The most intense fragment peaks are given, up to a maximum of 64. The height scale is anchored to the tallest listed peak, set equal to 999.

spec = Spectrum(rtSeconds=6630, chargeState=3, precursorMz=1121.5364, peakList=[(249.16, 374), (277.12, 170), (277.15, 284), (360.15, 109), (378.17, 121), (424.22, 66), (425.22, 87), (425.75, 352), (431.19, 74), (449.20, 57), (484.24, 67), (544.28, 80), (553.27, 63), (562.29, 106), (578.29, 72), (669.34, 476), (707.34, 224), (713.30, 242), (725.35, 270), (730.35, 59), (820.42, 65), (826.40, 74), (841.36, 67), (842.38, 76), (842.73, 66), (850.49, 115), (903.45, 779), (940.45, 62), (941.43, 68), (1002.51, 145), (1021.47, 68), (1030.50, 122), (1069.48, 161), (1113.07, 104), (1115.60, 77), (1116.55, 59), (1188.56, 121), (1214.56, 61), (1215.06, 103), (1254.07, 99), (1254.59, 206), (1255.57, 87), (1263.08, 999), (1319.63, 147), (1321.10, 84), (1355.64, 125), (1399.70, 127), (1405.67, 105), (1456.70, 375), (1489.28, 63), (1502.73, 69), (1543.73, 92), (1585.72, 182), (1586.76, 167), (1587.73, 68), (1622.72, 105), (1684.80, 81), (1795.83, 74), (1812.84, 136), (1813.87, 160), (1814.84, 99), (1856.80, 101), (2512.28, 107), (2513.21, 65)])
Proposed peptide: YIFETALPGSLENDQVEGPNGEVPHPFSYR
Reliability: 99%
Modified residues: none
Monoisotopic mass: 3361.5891 Da
Error: -0.5 ppm
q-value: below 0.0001
Source protein: Oxalate decarboxylase (BATR1942_14555, A0ABN3ZFJ5)
Location: 200-229
Organism: Bacillus atrophaeus
Order taken from the database: Y1-I2, T5-A6, G9-E12, N13-D14, P19-N20, G21-E22, P24-H25, P26-F27, S28-R30
Fragment assignments:
425.22 y3
669.34 y5
903.45 y7
1002.51 y8
1188.56 y10
1399.70 y12
1456.70 y13
1585.72 y14
1684.80 y15
1812.84 y16
1021.47 y18++
1214.56 y22++
1263.08 y23++
1319.63 y24++
1405.67 y26++
1543.73 y28++
277.15 b2
424.22 b3
553.27 b4
725.35 b6
1795.83 y16-NH3
1254.07 y23-H2O++
1254.59 y23-NH3++
707.34 b6-H2O
820.42 b7-H2O
249.16 a2
277.12 FE internal
360.15 FET-H2O internal
378.17 FET internal
449.20 FETA internal
1215.06 y22++ 13C

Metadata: The analysed material came from Bacillus atrophaeus ATCC 9372. Conditions of this sample: strain: ATCC 9372; material: spores; extract: SDS-PAGE single band, trypsin digest. Enzyme: trypsin. The instrument in this experiment was Q Exactive HF.